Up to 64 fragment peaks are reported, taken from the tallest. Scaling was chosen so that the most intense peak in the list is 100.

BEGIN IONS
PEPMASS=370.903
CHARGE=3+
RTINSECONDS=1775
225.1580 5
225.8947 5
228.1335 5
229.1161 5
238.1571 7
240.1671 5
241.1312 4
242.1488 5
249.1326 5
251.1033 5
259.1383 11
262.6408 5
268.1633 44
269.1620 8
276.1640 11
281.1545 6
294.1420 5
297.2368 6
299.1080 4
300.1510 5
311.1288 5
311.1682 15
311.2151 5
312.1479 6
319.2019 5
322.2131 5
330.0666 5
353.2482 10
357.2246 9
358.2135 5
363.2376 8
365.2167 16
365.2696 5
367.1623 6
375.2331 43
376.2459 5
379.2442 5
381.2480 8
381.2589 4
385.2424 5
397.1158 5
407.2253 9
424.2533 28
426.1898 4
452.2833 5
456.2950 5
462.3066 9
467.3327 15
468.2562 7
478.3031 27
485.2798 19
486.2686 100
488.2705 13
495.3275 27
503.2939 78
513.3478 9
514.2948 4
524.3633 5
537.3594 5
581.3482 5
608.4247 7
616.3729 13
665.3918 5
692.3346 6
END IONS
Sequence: (+57.02)-VKPLLQVTR - 60%
Identified fragments: int(QV) = 228.1335, int(LQ) = 242.1488, y2-NH3 = 259.1383, b2-NH3 = 268.1633, y2 = 276.1640, y3-H2O = 357.2246, y3-NH3 = 358.2135, b3-NH3 = 365.2167, y3 = 375.2331, int(PLLQ) = 452.2833, a4 = 467.3327, b4-NH3 = 478.3031, y4-H2O = 485.2798, y4-NH3 = 486.2686, b4 = 495.3275, y4 = 503.2939, b5 = 608.4247, y5 = 616.3729

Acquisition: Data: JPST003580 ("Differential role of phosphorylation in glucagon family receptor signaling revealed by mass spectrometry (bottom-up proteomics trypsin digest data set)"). The specimen is from Homo sapiens. Sample conditions: strain: FreeStyle 293-F; material: cells; treatment: vehicle (DMSO); time: 10 min. Proteins were cut into peptides with trypsin.